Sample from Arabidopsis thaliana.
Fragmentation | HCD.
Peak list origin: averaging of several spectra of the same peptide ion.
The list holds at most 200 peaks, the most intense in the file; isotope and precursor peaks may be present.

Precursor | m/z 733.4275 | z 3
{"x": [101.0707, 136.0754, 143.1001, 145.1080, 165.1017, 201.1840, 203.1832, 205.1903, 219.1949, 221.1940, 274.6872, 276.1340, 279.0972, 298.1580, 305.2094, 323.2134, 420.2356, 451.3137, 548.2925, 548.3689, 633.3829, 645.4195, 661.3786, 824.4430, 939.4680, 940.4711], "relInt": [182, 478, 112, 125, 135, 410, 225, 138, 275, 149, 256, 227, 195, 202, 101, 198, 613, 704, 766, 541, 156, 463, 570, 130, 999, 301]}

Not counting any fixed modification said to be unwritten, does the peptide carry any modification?
Yes. Modification entry: an iTRAQ 8-plex tag on the N-terminus and an iTRAQ 8-plex tag on K13.

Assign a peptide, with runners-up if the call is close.
(itraq8)-DQIYDIFQLLPPK(itraq8)
Probability correct: 99%

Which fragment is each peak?
imm. Q = 101.0707; imm. Y = 136.0754; y2++ = 274.6872; int. FQ = 276.1340; int. YD = 279.0972; tag ion = 305.2094; y3++ = 323.2134; b1 = 420.2356; y1 = 451.3137; b2 = 548.2925; y2 = 548.3689; a3 = 633.3829; y3 = 645.4195; b3 = 661.3786; b4 = 824.4430; b5 = 939.4680; b5 isotope = 940.4711

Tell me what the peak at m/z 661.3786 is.
Ion: b3. m/z: 661.3786. Corresponds to the first 3 residues (DQI), charge 1+.

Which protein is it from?
Eukaryotic initiation factor 4A-1 (EIF4A1, P41376), residues 200 to 212; the same sequence is also encoded elsewhere (other genes: 1).